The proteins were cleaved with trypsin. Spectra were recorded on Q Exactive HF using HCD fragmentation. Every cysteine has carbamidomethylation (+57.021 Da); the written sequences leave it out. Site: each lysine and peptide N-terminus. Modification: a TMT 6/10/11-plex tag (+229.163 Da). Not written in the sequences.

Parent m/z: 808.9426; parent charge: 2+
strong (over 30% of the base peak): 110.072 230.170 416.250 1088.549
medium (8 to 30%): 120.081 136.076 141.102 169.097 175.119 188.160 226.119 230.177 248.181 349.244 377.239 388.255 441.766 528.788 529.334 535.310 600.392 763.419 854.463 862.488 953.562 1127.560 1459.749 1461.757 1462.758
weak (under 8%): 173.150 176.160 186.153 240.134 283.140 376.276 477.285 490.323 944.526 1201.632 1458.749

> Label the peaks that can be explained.
175.119 is y1 +R, 854.463 is y7, 1127.560 is y10 +SAD, 377.239 is b1 +F, 490.323 is b2 +I, 763.419 is b5 +SAD, 862.488 is b6 +V, 528.788 is b8++ +HG, 349.244 is a1, 110.072 is Imm-H, 120.081 is Imm-F, 230.170 is tag ion

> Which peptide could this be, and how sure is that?
FISADVHGIWSR - 0.99

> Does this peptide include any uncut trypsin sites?
None present.

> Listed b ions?
b1, b2, b5, b6 and b8.